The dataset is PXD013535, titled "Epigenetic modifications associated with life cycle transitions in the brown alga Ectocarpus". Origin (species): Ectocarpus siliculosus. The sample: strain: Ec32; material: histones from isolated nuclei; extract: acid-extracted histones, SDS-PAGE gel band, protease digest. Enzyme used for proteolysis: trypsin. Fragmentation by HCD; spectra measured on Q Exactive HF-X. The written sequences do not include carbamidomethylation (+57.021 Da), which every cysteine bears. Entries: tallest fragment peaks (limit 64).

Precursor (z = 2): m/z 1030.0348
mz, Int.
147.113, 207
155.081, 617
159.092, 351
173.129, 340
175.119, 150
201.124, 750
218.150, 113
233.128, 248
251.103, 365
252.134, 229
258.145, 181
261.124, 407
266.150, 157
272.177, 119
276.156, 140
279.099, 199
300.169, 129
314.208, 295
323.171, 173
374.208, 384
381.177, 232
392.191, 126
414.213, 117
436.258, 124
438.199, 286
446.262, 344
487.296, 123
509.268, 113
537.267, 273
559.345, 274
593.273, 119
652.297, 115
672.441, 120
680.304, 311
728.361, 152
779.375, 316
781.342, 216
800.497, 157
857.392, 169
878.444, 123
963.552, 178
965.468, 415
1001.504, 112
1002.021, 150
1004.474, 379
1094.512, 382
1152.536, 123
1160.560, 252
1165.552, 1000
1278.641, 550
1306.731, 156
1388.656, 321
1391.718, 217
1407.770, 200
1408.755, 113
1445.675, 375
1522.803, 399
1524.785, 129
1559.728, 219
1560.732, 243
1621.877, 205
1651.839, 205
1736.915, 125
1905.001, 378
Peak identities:
y1: 147.113
b2: 155.081
b3: 252.134
y2-H2O: 258.145
internal PPA: 266.150
y2: 276.156
b4: 323.171
internal PPAD: 381.177
b5: 438.199
y4: 446.262
b6: 537.267
y5: 559.345
b7: 652.297
y7: 800.497
y8: 963.552
y11: 1306.731
y12: 1407.770
y13: 1522.803
y14: 1621.877
y15: 1736.915
y17: 1905.001
Leading candidate: GPPADVDTTELYQILGIEK, probability 99%
Modifications: none
Calculated mass: 2058.0521 Da
Intensity explained: 31%
Backbone bonds with an ion: 13 of 18
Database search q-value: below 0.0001
Residues whose order the peaks leave open: G1-P2, T9-L11, Q13-I14, G16-I17
Probable co-eluting peptide: DYEPYLIAESVVSGETMR, 2+, precursor 1029.99. Ions: y1 175.119, b2 279.099, y5 593.273, y6 680.304, y7 779.375, b6 781.342, y8 878.444, b8 965.468, b9 1094.512, y11 1165.552, y12 1278.641, y13 1391.718, y15 1651.839